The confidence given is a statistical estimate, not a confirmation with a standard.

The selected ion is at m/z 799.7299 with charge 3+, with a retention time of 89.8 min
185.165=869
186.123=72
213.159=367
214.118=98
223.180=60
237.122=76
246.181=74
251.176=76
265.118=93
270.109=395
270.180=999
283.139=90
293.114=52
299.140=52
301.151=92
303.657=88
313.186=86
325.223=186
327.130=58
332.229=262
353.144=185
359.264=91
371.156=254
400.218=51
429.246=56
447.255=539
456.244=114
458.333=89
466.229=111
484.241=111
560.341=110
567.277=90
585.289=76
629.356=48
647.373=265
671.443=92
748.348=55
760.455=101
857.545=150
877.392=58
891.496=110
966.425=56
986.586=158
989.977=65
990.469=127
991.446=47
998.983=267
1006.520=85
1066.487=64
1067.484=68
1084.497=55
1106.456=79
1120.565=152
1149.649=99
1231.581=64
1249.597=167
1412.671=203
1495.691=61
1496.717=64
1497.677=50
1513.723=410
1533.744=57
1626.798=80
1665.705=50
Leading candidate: VIGMPGDTITYENDMLSIN(deam)GKK, probability 0.99
Formula: C103H169N25O36S2
Precursor mass error: +3.1 ppm
Intensity explained: 70%
Bonds covered: 15 of 21
Observed mass: 2396.168 Da
Order taken from the database: V1-I2, P5-T8, G20-K22
Explained peaks:
185.165=869 a2
186.123=72 internal GK
213.159=367 b2
214.118=98 unknown
223.180=60 unknown
237.122=76 internal TY-CO
246.181=74 unknown
251.176=76 unknown
265.118=93 internal TY
270.109=395 internal PGD
270.180=999 b3
283.139=90 unknown
293.114=52 internal YE
299.140=52 unknown
301.151=92 internal N(deam)GK
303.657=88 unknown
313.186=86 unknown
325.223=186 unknown
327.130=58 unknown
332.229=262 y3
353.144=185 unknown
359.264=91 unknown
371.156=254 internal PGDT
400.218=51 unknown
429.246=56 y4-H2O
447.255=539 y4
456.244=114 unknown
458.333=89 unknown
466.229=111 unknown
484.241=111 internal PGDTI
560.341=110 y5
567.277=90 unknown
585.289=76 internal PGDTIT
629.356=48 y6-H2O
647.373=265 y6
671.443=92 unknown
748.348=55 unknown
760.455=101 y7
857.545=150 unknown
877.392=58 unknown
891.496=110 y8
966.425=56 unknown
986.586=158 unknown
989.977=65 y18-H2O++
990.469=127 y18-NH3++
991.446=47 unknown
998.983=267 y18++
1006.520=85 y9
1066.487=64 unknown
1067.484=68 unknown
1084.497=55 y20-NH3++
1106.456=79 unknown
1120.565=152 y10
1149.649=99 unknown
1231.581=64 unknown
1249.597=167 y11
1412.671=203 y12
1495.691=61 unknown
1496.717=64 unknown
1497.677=50 unknown
1513.723=410 y13
1533.744=57 unknown
1626.798=80 y14
1665.705=50 unknown

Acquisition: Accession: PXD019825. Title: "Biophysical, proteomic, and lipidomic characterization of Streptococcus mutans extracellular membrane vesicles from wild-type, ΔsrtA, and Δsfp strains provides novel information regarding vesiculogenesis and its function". Species: Streptococcus mutans serotype C. The proteins were cleaved with trypsin. The instrument used was Q Exactive HF.